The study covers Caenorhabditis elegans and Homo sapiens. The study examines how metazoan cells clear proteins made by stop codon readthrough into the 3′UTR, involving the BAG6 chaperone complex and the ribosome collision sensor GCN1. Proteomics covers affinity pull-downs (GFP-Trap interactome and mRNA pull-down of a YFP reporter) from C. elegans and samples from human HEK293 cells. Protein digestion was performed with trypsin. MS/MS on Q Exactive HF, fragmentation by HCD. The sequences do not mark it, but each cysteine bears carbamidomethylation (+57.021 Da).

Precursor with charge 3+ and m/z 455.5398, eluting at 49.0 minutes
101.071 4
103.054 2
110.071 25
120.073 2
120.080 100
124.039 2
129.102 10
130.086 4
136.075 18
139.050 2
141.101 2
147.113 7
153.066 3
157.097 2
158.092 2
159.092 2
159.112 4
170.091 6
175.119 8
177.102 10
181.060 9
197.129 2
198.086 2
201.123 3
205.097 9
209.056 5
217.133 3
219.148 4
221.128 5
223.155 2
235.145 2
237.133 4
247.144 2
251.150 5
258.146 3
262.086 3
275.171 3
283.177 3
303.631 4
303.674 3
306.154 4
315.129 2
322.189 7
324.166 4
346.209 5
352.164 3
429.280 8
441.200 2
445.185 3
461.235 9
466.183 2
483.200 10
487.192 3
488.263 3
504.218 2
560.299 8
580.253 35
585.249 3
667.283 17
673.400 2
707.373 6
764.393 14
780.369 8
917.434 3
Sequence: unknown
Observed mass: 1363.598 Da